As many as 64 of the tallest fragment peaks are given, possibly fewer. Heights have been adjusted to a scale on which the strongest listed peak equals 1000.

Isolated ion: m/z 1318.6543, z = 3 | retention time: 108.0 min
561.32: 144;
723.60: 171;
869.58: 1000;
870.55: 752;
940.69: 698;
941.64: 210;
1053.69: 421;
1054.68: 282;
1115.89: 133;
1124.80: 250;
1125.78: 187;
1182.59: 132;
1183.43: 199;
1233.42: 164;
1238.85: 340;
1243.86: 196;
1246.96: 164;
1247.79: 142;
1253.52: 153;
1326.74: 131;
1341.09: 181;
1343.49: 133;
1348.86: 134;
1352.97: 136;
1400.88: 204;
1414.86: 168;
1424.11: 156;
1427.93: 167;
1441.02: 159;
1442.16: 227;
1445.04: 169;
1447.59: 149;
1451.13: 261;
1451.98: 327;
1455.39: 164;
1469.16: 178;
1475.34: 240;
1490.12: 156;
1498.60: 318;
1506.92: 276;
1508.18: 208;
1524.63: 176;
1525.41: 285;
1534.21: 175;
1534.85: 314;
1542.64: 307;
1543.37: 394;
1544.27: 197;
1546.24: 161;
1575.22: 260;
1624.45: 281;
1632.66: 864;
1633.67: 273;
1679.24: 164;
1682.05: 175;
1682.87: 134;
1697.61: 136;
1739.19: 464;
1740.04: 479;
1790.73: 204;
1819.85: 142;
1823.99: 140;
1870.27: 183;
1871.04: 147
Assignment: TIVYNVNCDTITEDDRILSSASCTTNALAPLVNALDK, probability 90%
PTMs: none
Elemental formula: C167H277N45O61S2
Calculated monoisotopic mass: 3952.9398 Da
Precursor error: +0.3 ppm
Explained intensity: 38%
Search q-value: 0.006
Protein's organism: Mesomycoplasma hyopneumoniae
Observed mass: 3952.941 Da
Residues the ladder does not order: T1-Y4, N5-V6, N7-C8, D9-C23, P30-A34, L35-K37
Fragment matches: y8 (869.58); y9 (940.69); y10 (1053.69); y11 (1124.80); y12 (1238.85); y14 (1441.02); y29++ (1524.63); y31++ (1632.66); y33++ (1739.19); b27++ (1451.13); b28++ (1508.18); b29++ (1543.37); b34++ (1790.73); y9 isotope (941.64); y10 isotope (1054.68); y11 isotope (1125.78)

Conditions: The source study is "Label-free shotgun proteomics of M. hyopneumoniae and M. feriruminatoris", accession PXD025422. The study's record names Mesomycoplasma hyopneumoniae 232 and Mycoplasma feriruminatoris. Sample conditions: strain: 232; material: cells; medium: Hayflick medium without glucose with 0.5% sodium pyruvate; time: 48 h growth. Protease for the digest: trypsin. Measured on LTQ Orbitrap Velos (CID). Low-resolution MS/MS; allow 0.5 m/z on fragment masses.